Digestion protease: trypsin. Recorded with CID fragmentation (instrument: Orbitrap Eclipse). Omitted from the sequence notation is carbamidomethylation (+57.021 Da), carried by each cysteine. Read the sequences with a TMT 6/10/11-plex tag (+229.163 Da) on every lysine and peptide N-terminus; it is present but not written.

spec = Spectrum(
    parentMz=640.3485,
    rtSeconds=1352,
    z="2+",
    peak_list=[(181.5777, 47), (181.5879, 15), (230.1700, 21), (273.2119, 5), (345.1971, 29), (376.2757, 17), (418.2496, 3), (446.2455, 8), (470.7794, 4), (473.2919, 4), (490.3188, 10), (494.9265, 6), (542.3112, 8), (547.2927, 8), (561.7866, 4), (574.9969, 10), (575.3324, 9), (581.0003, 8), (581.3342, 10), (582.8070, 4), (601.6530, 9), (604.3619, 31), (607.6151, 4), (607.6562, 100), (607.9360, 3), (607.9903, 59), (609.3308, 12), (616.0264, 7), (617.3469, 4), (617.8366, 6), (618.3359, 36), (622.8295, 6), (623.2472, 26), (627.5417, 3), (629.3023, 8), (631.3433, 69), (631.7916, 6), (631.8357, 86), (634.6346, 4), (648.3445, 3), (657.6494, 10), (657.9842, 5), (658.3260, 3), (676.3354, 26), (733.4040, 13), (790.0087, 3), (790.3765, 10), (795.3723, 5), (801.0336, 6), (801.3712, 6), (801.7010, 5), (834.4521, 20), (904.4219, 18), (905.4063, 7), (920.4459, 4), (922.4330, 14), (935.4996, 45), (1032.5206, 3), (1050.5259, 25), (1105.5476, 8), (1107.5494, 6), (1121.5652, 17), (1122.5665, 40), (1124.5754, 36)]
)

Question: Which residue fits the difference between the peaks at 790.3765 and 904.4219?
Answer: Gap 114.0454: asparagine (N), residue mass 114.0429.

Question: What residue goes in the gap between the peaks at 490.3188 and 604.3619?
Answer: They sit 114.0431 apart, and that matches asparagine (N) (residue mass 114.0429).

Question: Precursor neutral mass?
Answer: By the relation M = (m/z − 1.00728) × 2, M is 1278.682 Da.

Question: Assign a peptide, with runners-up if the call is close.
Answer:
1. DTTENNK (0.99)

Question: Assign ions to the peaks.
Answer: 230.1700 = whole tag | 345.1971 = b1 | 376.2757 = y1 | 418.2496 = a2 | 446.2455 = b2 | 473.2919 = y2-17 | 490.3188 = y2 | 547.2927 = b3 | 604.3619 = y3 | 631.3433 = precursor-18(2+) | 631.8357 = precursor-17(2+) | 648.3445 = a4 | 658.3260 = b4-18 | 676.3354 = b4 | 733.4040 = y4 | 790.3765 = b5 | 834.4521 = y5 | 904.4219 = b6 | 935.4996 = y6

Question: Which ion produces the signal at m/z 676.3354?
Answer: Ion b4 is the peak at m/z 676.3354: the first 4 residues (DTTE), charge 1+.